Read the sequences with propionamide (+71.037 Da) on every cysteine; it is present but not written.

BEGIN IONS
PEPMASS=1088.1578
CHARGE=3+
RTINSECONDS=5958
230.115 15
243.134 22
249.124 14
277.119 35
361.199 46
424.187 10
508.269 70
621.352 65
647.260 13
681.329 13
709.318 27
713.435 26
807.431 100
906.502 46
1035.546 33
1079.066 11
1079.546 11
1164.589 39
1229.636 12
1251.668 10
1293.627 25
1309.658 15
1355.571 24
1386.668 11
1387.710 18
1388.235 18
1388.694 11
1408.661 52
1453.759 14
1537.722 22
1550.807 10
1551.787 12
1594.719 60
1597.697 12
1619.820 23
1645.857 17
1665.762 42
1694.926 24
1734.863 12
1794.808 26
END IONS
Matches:
* FEFEGVSSTGENALEAGEDEEEVWLFWR (prob. 99%)
Chemical formula: C147H204N34O51
Error: +3.1 ppm
Bond coverage: 16 of 27
Protein match: Inositol 1,4,5-trisphosphate-gated calcium channel ITPR1 (ITPR1, Q14643)
Measured neutral mass: 3261.452 Da
Residues the ladder does not order: F1-E2, E4-V6, S7-A13, G17-E18, W27-R28
Fragment ions: 243.134 is internal LE | 249.124 is a2+ | 277.119 is b2+ | 361.199 is y2+ | 424.187 is b3+ | 508.269 is y3+ | 621.352 is y4+ | 681.329 is a6+ | 709.318 is b6+ | 807.431 is y5+ | 906.502 is y6+ | 1035.546 is y7+ | 1164.589 is y8+ | 1293.627 is y9+ | 1355.571 is b13+ | 1408.661 is y10+ | 1594.719 is y12+ | 1597.697 is b15+ | 1665.762 is y13+ | 1794.808 is y14+

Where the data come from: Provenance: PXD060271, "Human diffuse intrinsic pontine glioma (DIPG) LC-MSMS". Derived from Homo sapiens. Digestion enzyme: trypsin. Fragmentation: HCD; instrument: Q Exactive HF.